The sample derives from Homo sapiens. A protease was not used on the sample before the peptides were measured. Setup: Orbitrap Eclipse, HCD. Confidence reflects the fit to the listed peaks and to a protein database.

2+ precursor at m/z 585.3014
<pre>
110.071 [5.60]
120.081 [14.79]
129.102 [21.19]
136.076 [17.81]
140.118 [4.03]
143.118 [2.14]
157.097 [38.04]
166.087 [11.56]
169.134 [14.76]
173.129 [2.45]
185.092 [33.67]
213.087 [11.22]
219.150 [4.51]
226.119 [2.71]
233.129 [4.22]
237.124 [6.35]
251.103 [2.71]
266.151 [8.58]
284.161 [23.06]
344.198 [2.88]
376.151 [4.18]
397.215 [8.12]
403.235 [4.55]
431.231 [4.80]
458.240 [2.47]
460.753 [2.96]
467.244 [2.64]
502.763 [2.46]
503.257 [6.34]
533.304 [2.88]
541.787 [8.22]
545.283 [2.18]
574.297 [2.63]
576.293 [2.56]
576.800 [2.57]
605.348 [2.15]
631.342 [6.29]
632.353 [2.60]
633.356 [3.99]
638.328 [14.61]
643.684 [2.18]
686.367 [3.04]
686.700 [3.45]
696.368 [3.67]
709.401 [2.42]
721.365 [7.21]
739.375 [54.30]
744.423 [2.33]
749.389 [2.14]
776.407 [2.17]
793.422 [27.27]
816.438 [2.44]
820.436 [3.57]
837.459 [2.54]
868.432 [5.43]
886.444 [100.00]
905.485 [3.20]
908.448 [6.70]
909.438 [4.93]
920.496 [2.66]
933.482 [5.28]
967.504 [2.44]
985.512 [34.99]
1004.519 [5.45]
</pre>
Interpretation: SPVFTSRSAAF (0.99)
Chemical formula: C53H80N14O16 | Precursor error: +0.5 ppm | Matched intensity: 66% | Bonds covered: 7 of 10 | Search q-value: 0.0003 | Protein match: Keratin, type II cytoskeletal 7 (KRT7, P08729) | Position in protein: 7-17 | Protein's organism: Homo sapiens | Observed mass: 1168.588 Da
Peak identities: 886.44 (y8+), 739.38 (y7+), 157.10 (a2+), 985.51 (y9+), 185.09 (b2+), 284.16 (b3+), 120.08 (imm F), 638.33 (y6+), 166.09 (y1+), 266.15 (b3-H2O+), 541.79 (y10++), 721.37 (y7-H2O+), 237.12 (y2+), 1004.52 (b10+), 868.43 (y8-H2O+), 933.48 (b9+), 431.23 (b4+), 403.24 (a4+), 905.49 (a9+), 344.20 (internal PVF), 467.24 (b9++), 576.80 (precursor-H2O++ isotope), 576.29 (precursor-H2O++), 458.24 (b9-H2O++), 502.76 (b10++), 967.50 (y9-H2O+)
Likely co-fragmented peptide: YPDPYSRASL (2+, m/z 584.79): 376.15 (b3+), 533.30 (y5+), 696.37 (y6+), 793.42 (y7+), 908.45 (y8+)